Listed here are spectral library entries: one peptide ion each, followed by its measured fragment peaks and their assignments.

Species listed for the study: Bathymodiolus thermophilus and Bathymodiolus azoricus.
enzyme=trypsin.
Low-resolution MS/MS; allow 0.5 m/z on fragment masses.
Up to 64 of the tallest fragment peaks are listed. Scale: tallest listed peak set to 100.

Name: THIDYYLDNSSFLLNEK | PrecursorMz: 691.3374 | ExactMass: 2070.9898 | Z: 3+
m/z,height,label
373.33,6.8,
390.30,49.5,y3
440.21,11.8,
503.37,29.0,y4
511.37,6.2,b8^2
553.28,12.2,
575.45,7.7,
592.37,6.4,
612.01,36.4,b10^2
616.32,27.7,y5
627.37,6.3,
632.29,12.3,
633.15,10.0,
637.58,9.3,
646.38,15.9,
655.38,14.4,b11^2
657.66,10.3,
659.78,7.2,
664.19,7.7,
668.94,8.0,
669.87,10.3,
672.05,11.9,
673.35,34.7,
674.09,15.3,
676.02,9.2,
676.85,12.4,
678.63,8.3,
679.66,100.0,
681.80,20.0,
682.71,18.4,
710.98,9.4,
720.04,17.2,
723.42,6.5,
724.33,6.7,
727.81,8.4,
728.90,14.6,b12^2
752.77,6.6,
762.29,7.3,
763.45,21.2,y6
772.37,12.1,
776.64,20.9,
783.39,7.1,
785.38,29.2,b13^2
786.17,8.4,
793.35,12.8,b6
828.45,9.3,
829.47,29.1,
830.43,9.5,
832.83,20.9,
833.59,21.8,
837.89,6.7,
841.89,94.9,b14^2
842.77,77.4,
843.67,12.2,
850.48,22.9,y7
890.29,10.9,
898.92,19.9,b15^2
906.30,10.5,
929.72,7.6,
936.48,6.9,
942.50,18.0,
954.61,8.9,
963.30,14.6,
986.65,6.7,
Conf.: high, 99%

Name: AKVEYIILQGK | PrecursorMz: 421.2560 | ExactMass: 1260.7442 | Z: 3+
m/z,height,label
175.10,7.8,
191.20,9.9,
219.10,11.4,
223.17,7.4,y4^2
251.23,8.0,
279.77,43.5,y5^2
301.95,22.1,
315.35,7.1,
329.90,6.4,
332.27,21.5,y3
336.32,8.9,y6^2
338.84,34.7,
347.98,6.8,
352.82,46.4,b6^2
358.33,5.0,
364.23,6.0,
364.85,40.2,
365.51,16.6,
371.73,53.4,
385.35,8.2,
389.09,11.5,
395.65,5.5,
396.83,12.4,
400.25,7.7,
402.74,7.5,
403.45,8.4,
409.28,100.0,b7^2
410.36,6.2,
411.76,36.2,
412.37,30.2,
412.98,16.2,
414.02,7.3,
414.68,18.1,
445.33,81.1,y4
465.82,17.3,b8^2
466.66,5.2,
471.60,13.0,
472.59,8.1,
478.45,5.9,
480.42,5.1,
494.56,9.1,
508.33,25.0,
509.25,12.6,
512.43,5.9,
518.09,7.0,
529.58,16.8,
531.00,5.0,
543.67,5.7,
544.88,30.4,
546.08,5.9,
557.10,49.0,
558.37,80.3,y5 or b10^2
559.28,15.6,
565.34,5.7,
574.08,6.0,
591.33,29.0,b5
622.43,39.9,
623.46,8.9,
631.36,13.3,
642.56,5.7,
658.21,6.5,
704.40,62.5,b6
705.36,8.3,b6+i
817.55,6.2,b7
Conf.: fairly high, 95%